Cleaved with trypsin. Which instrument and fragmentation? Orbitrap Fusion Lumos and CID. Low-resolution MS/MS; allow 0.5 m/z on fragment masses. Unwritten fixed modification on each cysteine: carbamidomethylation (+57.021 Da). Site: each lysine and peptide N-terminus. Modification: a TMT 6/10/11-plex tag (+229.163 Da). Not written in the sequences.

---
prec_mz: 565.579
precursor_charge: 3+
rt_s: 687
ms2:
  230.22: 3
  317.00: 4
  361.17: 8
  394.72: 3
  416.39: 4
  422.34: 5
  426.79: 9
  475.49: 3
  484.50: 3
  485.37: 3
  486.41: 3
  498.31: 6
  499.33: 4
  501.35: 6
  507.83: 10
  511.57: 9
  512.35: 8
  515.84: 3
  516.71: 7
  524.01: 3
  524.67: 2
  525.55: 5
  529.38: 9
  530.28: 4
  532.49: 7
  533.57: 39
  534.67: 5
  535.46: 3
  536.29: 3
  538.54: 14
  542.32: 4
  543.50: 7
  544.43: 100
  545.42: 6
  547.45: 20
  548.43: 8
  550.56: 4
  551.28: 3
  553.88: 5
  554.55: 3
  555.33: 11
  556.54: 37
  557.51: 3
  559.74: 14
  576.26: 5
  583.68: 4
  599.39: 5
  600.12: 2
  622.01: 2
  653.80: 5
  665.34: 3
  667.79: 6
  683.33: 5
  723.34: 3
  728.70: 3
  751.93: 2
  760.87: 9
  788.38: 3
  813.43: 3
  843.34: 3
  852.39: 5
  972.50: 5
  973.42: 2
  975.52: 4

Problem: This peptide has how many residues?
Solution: 12 residues long.

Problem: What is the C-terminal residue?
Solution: Arginine (R)

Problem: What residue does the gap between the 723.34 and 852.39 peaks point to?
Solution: The gap comes to 129.05. The residue that fits is glutamate (E), residue mass 129.04.

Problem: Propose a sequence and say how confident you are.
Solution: SVCM[+15.9949]ECQGHGER (99%)

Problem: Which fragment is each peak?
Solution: y3 = 361.17 | y4 = 498.31 | y5 = 555.33 | y6 = 683.33 | y7 = 843.34 | y7^2 = 422.34 | y8 = 972.50 | b2 = 416.39 | b3 = 576.26 | b4 = 723.34 | b5 = 852.39 | b5^2 = 426.79 | b9^2 = 667.79 | b11^2 = 760.87 | prec-H2O^3 = 559.74 | y8 isotope = 973.42

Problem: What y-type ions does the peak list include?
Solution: y3, y4, y5, y6, y7 and y8.